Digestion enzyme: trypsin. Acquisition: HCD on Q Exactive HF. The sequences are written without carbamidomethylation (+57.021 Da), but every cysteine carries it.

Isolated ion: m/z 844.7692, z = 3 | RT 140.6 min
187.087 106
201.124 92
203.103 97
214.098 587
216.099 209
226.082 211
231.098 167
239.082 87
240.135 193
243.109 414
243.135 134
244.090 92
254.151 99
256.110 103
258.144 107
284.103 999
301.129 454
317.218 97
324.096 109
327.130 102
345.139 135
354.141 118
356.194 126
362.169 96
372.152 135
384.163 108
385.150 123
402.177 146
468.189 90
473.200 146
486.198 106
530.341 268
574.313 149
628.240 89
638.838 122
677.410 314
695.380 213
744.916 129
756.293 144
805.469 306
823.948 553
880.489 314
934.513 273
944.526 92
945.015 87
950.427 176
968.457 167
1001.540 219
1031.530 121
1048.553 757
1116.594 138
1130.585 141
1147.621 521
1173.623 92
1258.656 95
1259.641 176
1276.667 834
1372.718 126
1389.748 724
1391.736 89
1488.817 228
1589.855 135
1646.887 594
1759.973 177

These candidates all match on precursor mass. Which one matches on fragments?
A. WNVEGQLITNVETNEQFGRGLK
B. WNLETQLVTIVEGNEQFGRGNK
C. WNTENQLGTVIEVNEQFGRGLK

C, i.e. WNTENQLGTVIEVNEQFGRGLK. Totals of matched b and y ions: 9 for A, 4 for B and 24 for C.

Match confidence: confident, 99%
Ion assignments: y3+ at 317.218; y5+ at 530.341; y6+ at 677.410; y7+ at 805.469; y8+ at 934.513; y9+ at 1048.553; y10+ at 1147.621; y10++ at 574.313; y11+ at 1276.667; y11++ at 638.838; y12+ at 1389.748; y12++ at 695.380; y13+ at 1488.817; y13++ at 744.916; y14+ at 1589.855; y15+ at 1646.887; y15++ at 823.948; y16+ at 1759.973; y16++ at 880.489; y17++ at 944.526; y18++ at 1001.540; y20++ at 1116.594; b2+ at 301.129; b3+ at 402.177; y9-NH3+ at 1031.530; y11-H2O+ at 1258.656; y11-NH3+ at 1259.641; y12-NH3+ at 1372.718; b2-NH3+ at 284.103; b3-H2O+ at 384.163; b3-NH3+ at 385.150; b5-NH3+ at 628.240; b6-NH3+ at 756.293; internal TV at 201.124; internal TE-CO at 203.103; internal NT at 216.099; internal TE at 231.098; internal GTV-H2O at 240.135; internal NQ at 243.109; internal IE at 243.135; internal GTV at 258.144; internal NTE-H2O at 327.130; internal NTE at 345.139; internal ENQ-H2O at 354.141; internal NQL at 356.194; internal ENQ at 372.152; internal TENQ at 473.200